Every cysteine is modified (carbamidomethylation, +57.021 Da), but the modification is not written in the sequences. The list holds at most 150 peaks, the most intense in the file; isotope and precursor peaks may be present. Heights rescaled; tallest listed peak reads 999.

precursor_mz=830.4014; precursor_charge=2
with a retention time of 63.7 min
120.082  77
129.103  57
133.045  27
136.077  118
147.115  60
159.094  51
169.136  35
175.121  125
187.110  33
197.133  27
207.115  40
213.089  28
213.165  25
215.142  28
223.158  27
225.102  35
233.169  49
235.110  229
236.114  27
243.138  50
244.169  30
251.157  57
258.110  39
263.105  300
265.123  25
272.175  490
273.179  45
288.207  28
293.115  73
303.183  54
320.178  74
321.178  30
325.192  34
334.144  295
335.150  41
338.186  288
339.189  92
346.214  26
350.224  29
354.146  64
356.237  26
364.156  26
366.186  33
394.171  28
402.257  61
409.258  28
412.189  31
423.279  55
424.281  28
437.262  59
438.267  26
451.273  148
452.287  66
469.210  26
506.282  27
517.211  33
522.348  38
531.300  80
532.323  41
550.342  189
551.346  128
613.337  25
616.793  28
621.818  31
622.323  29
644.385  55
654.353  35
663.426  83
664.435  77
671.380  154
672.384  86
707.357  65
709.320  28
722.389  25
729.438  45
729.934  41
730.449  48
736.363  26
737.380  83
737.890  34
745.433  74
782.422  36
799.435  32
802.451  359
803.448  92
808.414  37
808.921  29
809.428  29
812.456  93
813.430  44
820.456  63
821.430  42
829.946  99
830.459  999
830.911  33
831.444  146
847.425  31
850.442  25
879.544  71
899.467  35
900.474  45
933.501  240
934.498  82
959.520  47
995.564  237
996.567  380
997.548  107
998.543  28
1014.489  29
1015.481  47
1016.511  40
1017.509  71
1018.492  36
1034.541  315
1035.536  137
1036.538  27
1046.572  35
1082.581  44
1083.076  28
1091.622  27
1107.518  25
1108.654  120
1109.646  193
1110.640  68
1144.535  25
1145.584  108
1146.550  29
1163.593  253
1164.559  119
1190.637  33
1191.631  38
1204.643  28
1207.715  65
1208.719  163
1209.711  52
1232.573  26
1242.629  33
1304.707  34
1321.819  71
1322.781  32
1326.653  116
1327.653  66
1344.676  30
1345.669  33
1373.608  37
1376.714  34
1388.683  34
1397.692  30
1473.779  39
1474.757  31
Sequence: DFAYETMGTIEVQR
Confidence: near certain, 99%
Not ruled out: -
Modified residues: none | Elemental formula: C72H110N18O25S | Monoisotopic mass: 1658.7610 Da | Share of listed intensity explained: 30% | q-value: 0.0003 | Taxon: Homo sapiens | Measured neutral mass: 1658.788 Da | Residues the ladder does not order: D1-F2
Annotation: 802.45 -> y7+, 1034.54 -> y9+, 263.11 -> b2+, 334.14 -> b3+, 1163.59 -> y10+, 933.50 -> y8+, 235.11 -> a2+, 1035.54 -> y9+ M+1, 175.12 -> y1+, 136.08 -> immonium Y, 1326.65 -> y11+, 1145.58 -> y10-H2O+, 803.45 -> y7+ M+1, 934.50 -> y8+ M+1, 531.30 -> y4+, 120.08 -> immonium F, 745.43 -> y6+, 1017.51 -> y9-NH3+, 1327.65 -> y11+ M+1, 402.26 -> y3+, 644.39 -> y5+, 303.18 -> y2+, 335.15 -> b3+ M+1, 1397.69 -> y12+, 1146.55 -> y10-NH3+, 236.11 -> a2+ M+1, 1036.54 -> y9+ M+2, 364.16 -> int. AYE

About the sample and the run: The sample was sourced from Homo sapiens. Recorded for this sample: strain: HK-2; material: cells. Peptides were generated by digestion with trypsin. The mass spectrometer used was Q Exactive, with HCD as the fragmentation method.